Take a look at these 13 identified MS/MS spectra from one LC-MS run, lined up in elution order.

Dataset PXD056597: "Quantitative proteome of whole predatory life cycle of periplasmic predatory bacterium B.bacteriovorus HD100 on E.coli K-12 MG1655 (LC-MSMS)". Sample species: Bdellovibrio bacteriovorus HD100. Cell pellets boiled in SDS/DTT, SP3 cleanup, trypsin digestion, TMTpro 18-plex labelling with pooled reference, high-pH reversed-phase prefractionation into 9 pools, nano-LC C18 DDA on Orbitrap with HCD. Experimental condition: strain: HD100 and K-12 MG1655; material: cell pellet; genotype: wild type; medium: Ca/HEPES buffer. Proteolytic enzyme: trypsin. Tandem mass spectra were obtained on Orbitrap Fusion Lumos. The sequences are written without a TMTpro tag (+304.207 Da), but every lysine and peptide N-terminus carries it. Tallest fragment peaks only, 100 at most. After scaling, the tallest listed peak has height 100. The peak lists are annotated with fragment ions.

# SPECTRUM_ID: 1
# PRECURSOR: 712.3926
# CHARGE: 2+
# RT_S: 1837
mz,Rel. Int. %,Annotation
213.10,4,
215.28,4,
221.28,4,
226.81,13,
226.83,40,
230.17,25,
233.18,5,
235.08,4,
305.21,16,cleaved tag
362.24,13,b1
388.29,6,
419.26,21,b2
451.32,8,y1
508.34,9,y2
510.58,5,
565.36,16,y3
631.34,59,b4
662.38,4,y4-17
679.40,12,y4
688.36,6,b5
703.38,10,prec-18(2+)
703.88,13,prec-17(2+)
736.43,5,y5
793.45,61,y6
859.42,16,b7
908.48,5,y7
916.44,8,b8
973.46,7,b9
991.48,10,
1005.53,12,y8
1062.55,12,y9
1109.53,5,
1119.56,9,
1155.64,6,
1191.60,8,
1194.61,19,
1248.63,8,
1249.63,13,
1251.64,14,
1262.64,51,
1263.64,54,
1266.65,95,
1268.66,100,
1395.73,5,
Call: GGPDGGNGGK, 0.99
Elemental formula: C47[13C]14H100N14[15N]4O20
Bonds covered: 9 of 9
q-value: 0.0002
Source protein: GTPase Obg (obg, Q6MGS5)
Taxon: Bdellovibrio bacteriovorus
Order not shown by the fragments: none

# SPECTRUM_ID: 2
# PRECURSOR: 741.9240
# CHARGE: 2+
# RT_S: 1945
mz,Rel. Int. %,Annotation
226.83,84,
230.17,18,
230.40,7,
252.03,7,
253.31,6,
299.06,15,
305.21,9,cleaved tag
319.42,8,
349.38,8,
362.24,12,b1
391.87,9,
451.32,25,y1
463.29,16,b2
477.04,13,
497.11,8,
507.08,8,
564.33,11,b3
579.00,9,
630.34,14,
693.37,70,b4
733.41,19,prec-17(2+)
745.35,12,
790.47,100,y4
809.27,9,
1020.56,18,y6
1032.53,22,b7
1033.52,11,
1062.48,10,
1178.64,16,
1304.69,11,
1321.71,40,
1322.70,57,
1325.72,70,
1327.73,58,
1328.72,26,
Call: GTTEPNQK, 0.95
Elemental formula: C51[13C]14H109N13[15N]4O21
Bonds covered: 5 of 7
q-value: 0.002
Source protein: Iron-sulfur cluster-binding protein (Bd2614, Q6MK02)
Taxon: Bdellovibrio bacteriovorus
Order not shown by the fragments: P5-Q7

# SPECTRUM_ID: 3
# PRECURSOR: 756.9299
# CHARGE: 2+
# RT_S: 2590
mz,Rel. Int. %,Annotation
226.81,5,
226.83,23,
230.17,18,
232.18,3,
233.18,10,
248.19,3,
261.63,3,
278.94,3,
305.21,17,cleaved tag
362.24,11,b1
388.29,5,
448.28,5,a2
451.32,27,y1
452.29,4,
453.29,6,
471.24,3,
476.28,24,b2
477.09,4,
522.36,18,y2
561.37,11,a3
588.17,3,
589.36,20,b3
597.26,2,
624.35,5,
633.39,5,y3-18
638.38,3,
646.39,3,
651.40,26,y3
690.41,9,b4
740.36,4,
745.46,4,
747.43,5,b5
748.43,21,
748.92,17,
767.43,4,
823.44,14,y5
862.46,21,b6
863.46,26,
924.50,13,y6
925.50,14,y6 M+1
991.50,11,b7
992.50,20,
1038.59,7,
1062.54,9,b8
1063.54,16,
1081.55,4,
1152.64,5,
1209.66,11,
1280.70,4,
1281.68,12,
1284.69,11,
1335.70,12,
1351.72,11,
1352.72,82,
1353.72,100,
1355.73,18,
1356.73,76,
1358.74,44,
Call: GNLTGDEAK, 0.99
Elemental formula: C52[13C]14H111N13[15N]4O22
Bonds covered: 8 of 8
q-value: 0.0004
Source protein: DUF1844 domain-containing protein (Bd2799, Q6MJH8)
Taxon: Bdellovibrio bacteriovorus
Order not shown by the fragments: none

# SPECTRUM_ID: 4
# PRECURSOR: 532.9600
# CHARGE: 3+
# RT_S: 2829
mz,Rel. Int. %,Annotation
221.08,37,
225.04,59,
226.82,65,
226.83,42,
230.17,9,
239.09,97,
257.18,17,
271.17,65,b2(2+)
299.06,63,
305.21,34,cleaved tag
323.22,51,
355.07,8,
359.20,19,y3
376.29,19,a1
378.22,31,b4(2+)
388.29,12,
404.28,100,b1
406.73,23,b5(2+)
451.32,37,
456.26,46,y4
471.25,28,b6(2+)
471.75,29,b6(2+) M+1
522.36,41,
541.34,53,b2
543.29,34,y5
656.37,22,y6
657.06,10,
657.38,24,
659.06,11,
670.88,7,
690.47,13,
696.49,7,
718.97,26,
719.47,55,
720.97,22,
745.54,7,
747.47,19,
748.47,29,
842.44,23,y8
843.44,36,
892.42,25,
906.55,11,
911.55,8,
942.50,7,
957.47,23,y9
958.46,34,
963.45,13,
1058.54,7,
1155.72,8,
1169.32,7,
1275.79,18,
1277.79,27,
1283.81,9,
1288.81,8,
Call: VHVDGELSPPSR, 0.99
Elemental formula: C63[13C]7H114N18[15N]2O22
Bonds covered: 9 of 11
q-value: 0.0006
Source protein: Serine protein kinase (prkA, Q6MR70)
Taxon: Bdellovibrio bacteriovorus
Order not shown by the fragments: P10-R12

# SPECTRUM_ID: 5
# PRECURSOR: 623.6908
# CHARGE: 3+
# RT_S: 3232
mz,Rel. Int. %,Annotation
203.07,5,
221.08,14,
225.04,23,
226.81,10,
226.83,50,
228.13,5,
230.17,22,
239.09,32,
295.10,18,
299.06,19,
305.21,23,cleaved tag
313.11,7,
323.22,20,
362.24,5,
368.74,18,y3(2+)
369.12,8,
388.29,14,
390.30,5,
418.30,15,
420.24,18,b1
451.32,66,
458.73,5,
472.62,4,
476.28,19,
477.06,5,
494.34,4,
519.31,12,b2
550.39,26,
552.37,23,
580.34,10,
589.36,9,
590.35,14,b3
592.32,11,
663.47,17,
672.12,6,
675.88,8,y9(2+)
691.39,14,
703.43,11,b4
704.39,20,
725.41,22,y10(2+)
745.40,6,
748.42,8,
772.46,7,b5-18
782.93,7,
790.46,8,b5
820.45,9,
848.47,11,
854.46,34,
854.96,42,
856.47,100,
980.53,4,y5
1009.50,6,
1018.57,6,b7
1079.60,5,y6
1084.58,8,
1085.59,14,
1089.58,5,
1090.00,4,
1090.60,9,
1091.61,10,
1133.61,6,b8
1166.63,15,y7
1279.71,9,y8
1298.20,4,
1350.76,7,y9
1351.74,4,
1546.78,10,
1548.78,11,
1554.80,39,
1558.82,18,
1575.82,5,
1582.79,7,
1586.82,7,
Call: DVALSVEDKER, 0.99
Elemental formula: C68[13C]14H139N17[15N]4O27
Bonds covered: 8 of 10
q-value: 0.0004
Source protein: Putative collagenase (Bd0923, Q6MPD3)
Taxon: Bdellovibrio bacteriovorus
Order not shown by the fragments: K9-R11

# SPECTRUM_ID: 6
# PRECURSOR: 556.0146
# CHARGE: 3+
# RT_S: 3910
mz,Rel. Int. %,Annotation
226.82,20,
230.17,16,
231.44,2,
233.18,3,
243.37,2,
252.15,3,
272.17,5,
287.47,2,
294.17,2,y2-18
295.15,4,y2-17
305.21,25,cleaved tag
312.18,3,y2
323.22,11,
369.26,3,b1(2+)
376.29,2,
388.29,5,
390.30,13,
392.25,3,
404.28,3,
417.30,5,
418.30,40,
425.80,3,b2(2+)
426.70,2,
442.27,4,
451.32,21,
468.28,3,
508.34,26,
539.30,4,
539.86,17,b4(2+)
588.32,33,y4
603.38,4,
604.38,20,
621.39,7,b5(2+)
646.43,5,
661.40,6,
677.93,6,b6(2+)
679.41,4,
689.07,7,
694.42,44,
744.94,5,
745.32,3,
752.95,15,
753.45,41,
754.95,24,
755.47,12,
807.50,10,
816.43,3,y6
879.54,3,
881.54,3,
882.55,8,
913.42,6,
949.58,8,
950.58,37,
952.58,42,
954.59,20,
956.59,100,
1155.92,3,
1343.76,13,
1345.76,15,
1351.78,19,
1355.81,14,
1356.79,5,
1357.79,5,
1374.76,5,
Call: KLLDYLHR, 0.90
Elemental formula: C65[13C]14H130N16[15N]4O18
Bonds covered: 5 of 7
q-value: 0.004
Source protein: Small ribosomal subunit protein uS15 (rpsO, Q6MMS3)
Taxon: Bdellovibrio bacteriovorus
Order not shown by the fragments: L3-D4, H7-R8

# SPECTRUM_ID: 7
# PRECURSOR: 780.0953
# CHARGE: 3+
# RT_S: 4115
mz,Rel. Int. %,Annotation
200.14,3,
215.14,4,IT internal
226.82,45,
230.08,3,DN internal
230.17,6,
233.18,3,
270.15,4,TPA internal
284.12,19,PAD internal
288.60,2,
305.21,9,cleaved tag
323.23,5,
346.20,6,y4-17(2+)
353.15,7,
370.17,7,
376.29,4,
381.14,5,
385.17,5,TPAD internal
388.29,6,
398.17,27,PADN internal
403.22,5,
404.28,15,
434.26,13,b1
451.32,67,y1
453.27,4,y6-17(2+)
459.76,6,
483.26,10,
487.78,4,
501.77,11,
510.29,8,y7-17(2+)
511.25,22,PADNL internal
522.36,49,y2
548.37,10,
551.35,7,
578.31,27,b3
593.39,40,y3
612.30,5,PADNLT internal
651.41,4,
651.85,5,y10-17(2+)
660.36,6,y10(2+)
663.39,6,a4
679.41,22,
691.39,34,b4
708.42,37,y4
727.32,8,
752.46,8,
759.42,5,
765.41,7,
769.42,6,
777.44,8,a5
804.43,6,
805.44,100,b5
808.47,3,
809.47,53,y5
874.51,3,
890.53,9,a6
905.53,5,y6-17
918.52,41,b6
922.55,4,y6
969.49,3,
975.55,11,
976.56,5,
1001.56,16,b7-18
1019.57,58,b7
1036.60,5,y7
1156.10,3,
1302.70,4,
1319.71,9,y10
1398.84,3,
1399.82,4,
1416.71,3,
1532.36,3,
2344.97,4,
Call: ESGLNITPADNLTDAAK, 0.99
Elemental formula: C88[13C]14H170N22[15N]4O35
Bonds covered: 13 of 16
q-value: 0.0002
Source protein: Succinate--CoA ligase [ADP-forming] subunit beta (sucC, Q6MGW1)
Taxon: Bdellovibrio bacteriovorus
Order not shown by the fragments: S2-G3, P8-D10

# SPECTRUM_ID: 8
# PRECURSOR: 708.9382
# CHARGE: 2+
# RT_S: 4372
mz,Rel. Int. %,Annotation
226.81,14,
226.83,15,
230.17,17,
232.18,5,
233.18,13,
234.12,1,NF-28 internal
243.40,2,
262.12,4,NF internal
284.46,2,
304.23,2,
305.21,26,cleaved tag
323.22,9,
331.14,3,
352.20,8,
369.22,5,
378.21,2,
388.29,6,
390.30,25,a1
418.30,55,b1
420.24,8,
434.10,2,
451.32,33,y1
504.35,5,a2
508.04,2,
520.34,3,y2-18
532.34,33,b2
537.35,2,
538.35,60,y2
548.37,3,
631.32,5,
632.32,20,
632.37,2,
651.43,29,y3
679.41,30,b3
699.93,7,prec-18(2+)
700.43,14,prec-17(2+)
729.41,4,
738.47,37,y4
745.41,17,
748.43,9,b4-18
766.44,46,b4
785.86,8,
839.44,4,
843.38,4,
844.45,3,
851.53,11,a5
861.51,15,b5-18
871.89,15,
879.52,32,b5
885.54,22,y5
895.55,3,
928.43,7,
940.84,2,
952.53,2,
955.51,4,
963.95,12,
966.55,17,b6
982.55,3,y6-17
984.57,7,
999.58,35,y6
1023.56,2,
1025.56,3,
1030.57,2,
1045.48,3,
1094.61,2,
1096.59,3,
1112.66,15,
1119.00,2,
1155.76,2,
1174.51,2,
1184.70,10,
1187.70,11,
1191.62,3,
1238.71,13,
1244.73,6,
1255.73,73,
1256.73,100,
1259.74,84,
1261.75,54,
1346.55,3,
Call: LNFSISK, 0.99
Elemental formula: C53[13C]14H111N11[15N]4O17
Bonds covered: 6 of 6
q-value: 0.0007
Source protein: ATP-binding protein of ABC transporter (gldA, Q6MP43)
Taxon: Bdellovibrio bacteriovorus
Order not shown by the fragments: none

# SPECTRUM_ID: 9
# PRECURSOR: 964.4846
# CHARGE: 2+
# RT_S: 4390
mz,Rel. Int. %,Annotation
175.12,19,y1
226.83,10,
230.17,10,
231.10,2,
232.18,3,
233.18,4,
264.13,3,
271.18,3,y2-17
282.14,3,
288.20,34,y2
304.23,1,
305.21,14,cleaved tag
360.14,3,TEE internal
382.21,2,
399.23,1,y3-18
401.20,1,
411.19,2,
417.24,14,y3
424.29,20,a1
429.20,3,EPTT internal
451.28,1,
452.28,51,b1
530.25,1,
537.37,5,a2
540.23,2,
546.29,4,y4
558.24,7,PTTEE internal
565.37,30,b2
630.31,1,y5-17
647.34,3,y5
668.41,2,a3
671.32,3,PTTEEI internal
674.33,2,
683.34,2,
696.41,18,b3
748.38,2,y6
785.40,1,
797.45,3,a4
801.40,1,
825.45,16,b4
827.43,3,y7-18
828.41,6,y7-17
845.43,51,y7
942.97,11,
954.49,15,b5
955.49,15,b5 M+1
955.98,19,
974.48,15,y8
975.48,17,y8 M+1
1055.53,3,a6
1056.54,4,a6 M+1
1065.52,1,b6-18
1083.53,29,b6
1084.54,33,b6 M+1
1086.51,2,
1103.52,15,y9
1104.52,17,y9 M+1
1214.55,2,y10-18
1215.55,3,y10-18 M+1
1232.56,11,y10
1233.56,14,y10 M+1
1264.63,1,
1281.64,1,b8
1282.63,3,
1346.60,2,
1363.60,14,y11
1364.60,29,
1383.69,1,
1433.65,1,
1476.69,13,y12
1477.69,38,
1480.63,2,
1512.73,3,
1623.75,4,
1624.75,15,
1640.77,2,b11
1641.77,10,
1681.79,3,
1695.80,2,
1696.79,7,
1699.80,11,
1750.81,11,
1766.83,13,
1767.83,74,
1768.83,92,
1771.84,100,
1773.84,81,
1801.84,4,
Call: FLMEEEPTTEEIR, 0.99
Elemental formula: C78[13C]7H135N17[15N]2O29S
Bonds covered: 12 of 12
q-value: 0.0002
Source protein: Elongation factor G 2 (fusA2, Q6MP77)
Taxon: Bdellovibrio bacteriovorus
Order not shown by the fragments: none

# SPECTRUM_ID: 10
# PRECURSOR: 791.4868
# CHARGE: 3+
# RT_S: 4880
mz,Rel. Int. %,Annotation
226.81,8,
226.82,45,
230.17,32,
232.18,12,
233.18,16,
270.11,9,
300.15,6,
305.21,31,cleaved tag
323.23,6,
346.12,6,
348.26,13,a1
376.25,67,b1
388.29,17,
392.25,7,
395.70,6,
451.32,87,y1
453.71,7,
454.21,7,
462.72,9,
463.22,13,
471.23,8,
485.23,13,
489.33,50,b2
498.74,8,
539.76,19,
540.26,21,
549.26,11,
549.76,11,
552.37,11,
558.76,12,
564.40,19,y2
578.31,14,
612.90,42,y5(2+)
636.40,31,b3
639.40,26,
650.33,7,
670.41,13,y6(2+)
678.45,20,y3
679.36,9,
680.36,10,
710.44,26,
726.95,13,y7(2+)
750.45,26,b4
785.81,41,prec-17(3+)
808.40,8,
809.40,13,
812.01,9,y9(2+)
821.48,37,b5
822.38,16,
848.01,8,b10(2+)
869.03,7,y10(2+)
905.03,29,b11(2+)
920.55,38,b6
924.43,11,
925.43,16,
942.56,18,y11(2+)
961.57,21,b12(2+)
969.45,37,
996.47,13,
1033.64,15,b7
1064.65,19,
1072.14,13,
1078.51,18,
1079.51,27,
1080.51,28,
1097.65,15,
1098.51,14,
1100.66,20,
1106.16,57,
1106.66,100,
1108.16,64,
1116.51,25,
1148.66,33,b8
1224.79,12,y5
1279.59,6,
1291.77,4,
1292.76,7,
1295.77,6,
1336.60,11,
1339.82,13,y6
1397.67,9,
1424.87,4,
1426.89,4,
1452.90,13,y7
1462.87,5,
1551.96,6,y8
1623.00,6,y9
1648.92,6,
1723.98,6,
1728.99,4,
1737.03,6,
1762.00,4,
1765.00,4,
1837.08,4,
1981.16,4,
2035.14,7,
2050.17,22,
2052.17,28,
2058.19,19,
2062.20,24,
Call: AIFNAVLDKNNIK, 0.99
Elemental formula: C90[13C]21H185N21[15N]6O28
Bonds covered: 11 of 12
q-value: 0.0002
Source protein: Uncharacterized protein (Bd2391, Q6MKJ7)
Taxon: Bdellovibrio bacteriovorus
Order not shown by the fragments: K9-N10

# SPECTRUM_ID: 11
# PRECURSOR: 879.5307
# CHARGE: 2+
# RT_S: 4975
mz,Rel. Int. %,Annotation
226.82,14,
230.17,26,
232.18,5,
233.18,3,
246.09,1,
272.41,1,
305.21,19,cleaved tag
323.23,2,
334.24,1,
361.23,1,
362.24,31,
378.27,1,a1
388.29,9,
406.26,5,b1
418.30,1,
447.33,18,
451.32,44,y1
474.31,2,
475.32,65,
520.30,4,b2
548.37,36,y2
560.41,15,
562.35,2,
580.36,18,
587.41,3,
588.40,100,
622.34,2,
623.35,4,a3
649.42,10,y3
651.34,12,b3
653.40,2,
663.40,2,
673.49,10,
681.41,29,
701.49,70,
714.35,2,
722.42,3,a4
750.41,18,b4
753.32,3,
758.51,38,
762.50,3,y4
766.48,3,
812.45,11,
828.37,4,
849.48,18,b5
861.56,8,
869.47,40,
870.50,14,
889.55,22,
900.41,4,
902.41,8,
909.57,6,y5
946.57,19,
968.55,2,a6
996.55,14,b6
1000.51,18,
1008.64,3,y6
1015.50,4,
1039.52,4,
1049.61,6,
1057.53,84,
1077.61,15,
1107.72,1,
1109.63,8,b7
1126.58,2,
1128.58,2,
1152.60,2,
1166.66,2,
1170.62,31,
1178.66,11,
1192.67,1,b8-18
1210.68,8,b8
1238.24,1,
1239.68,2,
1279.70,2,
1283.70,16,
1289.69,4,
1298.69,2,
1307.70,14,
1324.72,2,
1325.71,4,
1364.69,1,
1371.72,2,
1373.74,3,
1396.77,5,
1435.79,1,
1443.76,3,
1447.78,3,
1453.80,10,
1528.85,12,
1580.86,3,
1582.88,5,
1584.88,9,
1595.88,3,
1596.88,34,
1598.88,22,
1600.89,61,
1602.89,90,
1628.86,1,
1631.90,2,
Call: TNMVVFLTPK, 0.90
Elemental formula: C69[13C]14H138N14[15N]4O20S
Bonds covered: 9 of 9
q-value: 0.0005
Source protein: General secretion pathway protein D (gspD, Q6MMM9)
Taxon: Bdellovibrio bacteriovorus
Order not shown by the fragments: none
Probably mixed in: GLLIGMGMTEK (2+), giving b2 475.32, y2 580.36, b3 588.40, y3 681.41, b4 701.49, b5 758.51, y4 812.45, y5 869.47, b6 889.55, b7 946.57, y6 1000.51, y7 1057.53, b8 1077.61, y8 1170.62, b9 1178.66, y9 1283.70, b10 1307.70, y10 1396.77

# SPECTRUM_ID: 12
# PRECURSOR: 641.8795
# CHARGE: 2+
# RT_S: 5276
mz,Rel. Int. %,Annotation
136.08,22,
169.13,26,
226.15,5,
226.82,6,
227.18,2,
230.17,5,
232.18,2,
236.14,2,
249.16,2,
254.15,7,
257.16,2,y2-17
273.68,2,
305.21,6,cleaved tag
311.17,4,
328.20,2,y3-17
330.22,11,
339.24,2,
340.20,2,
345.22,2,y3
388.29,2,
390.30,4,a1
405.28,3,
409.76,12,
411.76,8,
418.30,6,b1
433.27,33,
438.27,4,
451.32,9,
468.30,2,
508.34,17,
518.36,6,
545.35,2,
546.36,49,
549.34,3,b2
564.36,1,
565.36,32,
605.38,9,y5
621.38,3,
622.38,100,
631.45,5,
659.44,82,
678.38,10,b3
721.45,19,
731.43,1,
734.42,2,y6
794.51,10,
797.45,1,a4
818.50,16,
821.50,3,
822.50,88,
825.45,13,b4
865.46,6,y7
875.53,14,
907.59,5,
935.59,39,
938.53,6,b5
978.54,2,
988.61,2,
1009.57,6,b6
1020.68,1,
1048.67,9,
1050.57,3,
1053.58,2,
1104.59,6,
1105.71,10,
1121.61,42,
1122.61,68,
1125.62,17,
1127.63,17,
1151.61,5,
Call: IMEFLAVR, 0.90
Elemental formula: C53[13C]7H100N12[15N]2O14S
Bonds covered: 6 of 7
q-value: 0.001
Source protein: Lon protease 2 (lon2, Q6MGP8)
Taxon: Bdellovibrio bacteriovorus
Order not shown by the fragments: V7-R8
Probably mixed in: QILYLLGPVGGGK (3+), giving y1 451.32, y2 508.34, b2 546.36, y3 565.36, y4 622.38, b3 659.44, y5 721.45, y6 818.50, b4 822.50, y7 875.53, b5 935.59, y8 988.61, b6 1048.67

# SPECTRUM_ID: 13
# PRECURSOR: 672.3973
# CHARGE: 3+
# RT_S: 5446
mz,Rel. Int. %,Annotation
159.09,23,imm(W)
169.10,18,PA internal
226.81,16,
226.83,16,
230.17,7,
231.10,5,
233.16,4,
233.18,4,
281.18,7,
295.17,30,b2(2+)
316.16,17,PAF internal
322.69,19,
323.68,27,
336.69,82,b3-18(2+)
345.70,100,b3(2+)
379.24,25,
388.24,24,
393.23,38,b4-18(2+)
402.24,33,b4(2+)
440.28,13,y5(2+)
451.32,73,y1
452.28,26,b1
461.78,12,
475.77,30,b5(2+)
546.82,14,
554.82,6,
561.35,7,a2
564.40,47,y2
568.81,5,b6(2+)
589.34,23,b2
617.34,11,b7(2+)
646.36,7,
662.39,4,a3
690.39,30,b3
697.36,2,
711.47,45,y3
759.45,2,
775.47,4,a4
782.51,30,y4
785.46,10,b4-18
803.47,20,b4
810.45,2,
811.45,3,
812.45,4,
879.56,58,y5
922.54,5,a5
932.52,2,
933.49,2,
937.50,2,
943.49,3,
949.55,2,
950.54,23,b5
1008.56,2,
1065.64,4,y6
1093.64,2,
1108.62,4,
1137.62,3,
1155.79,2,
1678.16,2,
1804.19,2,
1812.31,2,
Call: FHTIFWPAFLK, 0.99
Elemental formula: C90[13C]14H149N17[15N]4O19
Bonds covered: 10 of 10
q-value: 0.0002
Source protein: Methionine--tRNA ligase (metG, Q6MMA3)
Taxon: Bdellovibrio bacteriovorus
Order not shown by the fragments: none